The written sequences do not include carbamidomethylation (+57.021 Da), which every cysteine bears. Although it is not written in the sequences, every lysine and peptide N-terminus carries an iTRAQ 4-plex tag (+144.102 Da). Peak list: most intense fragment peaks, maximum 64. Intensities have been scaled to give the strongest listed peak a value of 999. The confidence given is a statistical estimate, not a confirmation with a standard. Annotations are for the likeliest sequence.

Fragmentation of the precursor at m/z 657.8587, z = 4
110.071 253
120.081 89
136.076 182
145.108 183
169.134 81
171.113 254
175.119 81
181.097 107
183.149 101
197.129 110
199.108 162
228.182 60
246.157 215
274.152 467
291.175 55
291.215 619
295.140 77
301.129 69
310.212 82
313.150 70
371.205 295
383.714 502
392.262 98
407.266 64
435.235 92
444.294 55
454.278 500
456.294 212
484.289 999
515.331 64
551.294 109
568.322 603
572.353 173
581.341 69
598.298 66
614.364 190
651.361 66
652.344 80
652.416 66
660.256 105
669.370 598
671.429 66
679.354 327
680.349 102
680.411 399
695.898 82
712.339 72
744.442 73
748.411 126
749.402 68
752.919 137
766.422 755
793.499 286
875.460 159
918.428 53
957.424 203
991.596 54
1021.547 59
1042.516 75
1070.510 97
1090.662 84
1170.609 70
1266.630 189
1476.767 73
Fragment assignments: 291.215 y(1), 454.278 y(2), 568.322 y(3), 669.370 y(4), 766.422 y(5), 383.714 y(5)²⁺, 274.152 b(1), 371.205 b(2), 484.289 b(3), 581.341 b(4), 680.411 b(5), 793.499 b(6), 991.596 b(8), 1090.662 b(9), 614.364 b(10)²⁺, 695.898 b(11)²⁺, 752.919 b(12)²⁺, 875.460 b(15)²⁺, 551.294 y(3)-NH3, 651.361 y(4)-H2O, 652.344 y(4)-NH3, 748.411 y(5)-H2O, 749.402 y(5)-NH3, 246.157 a(1), 456.294 a(3), 652.416 a(5), 169.134 internal PV-CO, 171.113 internal GI, 181.097 internal PT-H2O, 197.129 internal PV, 199.108 internal PT, 295.140 internal PTN-H2O, 301.129 internal HY, 310.212 internal IPV, 313.150 internal PTN, 407.266 internal PIPV, 435.235 internal PTVH, 598.298 internal PTVHY, 712.339 internal PTVHYN, 110.071 imm H, 136.076 imm Y, 145.108 intact tag
ID: EPIPVLPTVHYNMGGIPTNYK - high, 99%
Modifications: only the fixed ones
Chemical formula: C116[13C]6H190N28[15N]2O32S
Calculated mass: 2627.4025 Da
Error: +1.2 ppm
Share of listed intensity explained: 81%
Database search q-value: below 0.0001
Protein: Succinate dehydrogenase [ubiquinone] flavoprotein subunit, mitochondrial (Sdha, Q8K2B3)
Observed mass: 2627.406 Da

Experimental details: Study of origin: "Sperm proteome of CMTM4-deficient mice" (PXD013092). The analysed material came from Mus musculus. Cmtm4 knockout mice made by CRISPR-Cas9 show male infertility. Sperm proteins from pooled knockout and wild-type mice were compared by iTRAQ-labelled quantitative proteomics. Experimental condition: material: sperm; itraq mix: Cmtm4 knockout and wild type. Proteolysis: trypsin. The peptides were measured on Q Exactive.